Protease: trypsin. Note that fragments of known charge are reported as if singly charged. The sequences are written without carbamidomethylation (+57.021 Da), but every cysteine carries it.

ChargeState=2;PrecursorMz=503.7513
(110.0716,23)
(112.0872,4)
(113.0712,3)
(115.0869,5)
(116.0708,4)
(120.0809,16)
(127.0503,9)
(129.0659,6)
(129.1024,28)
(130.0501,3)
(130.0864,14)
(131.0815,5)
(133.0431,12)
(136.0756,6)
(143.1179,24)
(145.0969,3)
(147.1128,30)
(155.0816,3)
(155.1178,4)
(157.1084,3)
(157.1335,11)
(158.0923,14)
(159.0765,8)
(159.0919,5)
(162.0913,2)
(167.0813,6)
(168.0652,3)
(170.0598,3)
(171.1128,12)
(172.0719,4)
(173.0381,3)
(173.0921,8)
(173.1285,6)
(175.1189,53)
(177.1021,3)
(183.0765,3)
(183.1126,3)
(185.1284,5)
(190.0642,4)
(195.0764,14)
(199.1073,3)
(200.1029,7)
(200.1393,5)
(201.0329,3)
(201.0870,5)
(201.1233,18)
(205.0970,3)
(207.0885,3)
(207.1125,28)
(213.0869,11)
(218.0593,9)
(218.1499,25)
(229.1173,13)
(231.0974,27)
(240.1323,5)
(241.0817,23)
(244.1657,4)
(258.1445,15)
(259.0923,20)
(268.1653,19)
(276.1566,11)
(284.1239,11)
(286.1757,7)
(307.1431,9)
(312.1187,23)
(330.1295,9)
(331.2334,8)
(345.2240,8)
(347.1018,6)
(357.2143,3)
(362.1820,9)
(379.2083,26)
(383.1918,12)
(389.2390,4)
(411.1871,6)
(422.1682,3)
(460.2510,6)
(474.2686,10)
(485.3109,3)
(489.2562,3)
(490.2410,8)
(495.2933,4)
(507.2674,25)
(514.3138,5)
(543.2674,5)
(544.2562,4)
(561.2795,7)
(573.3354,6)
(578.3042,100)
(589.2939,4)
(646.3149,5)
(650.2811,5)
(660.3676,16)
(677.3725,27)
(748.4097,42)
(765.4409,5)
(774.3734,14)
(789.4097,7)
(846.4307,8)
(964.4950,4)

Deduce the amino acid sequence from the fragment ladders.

Converting the precursor at m/z 503.7513 (2+) to neutral mass gives 1005.488 Da.

y-ion series, C-terminus onward, starting at 19.018 (water plus a proton):
y1 175.1189: +156.1011 = R
y3 379.2083: +204.0894 = maybe F + G; order not shown
y4 507.2674: +128.0591 = Q
y5 578.3042: +71.0368 = A
y6 677.3725: +99.0683 = V
y7 748.4097: +71.0372 = A
The gap from the last y ion to the whole peptide (MH+) is 258.09, which corresponds to a mass that would fit E + E

From the N-terminus, the b series, with one proton (1.007) as its origin:
b2 259.0923: +258.0850 = a mass that would fit E + E
b3 330.1295: +71.0372 = A

Combined: [258.0850 Da]AVAQ[204.0894 Da]R. These steps give only the mass of each gap.

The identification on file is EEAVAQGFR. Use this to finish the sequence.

258.0850 = EE (calculated 258.085)
204.0894 = GF (calculated 204.090)
Calculated mass 1005.488 Da; observed 1005.488 Da.

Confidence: very strong, 99%
Matched peaks: imm R-17 at 112.0872, imm F at 120.0809, y1-18 at 157.1084, y1-17 at 158.0923, y1 at 175.1189, a2 at 231.0974, b2-18 at 241.0817, b2 at 259.0923, b3-18 at 312.1187, b3 at 330.1295, y3-17 at 362.1820, y3 at 379.2083, b4-18 at 411.1871, y4-18 at 489.2562, y4-17 at 490.2410, y4 at 507.2674, y5-17 at 561.2795, y5 at 578.3042, y6 at 677.3725, y7 at 748.4097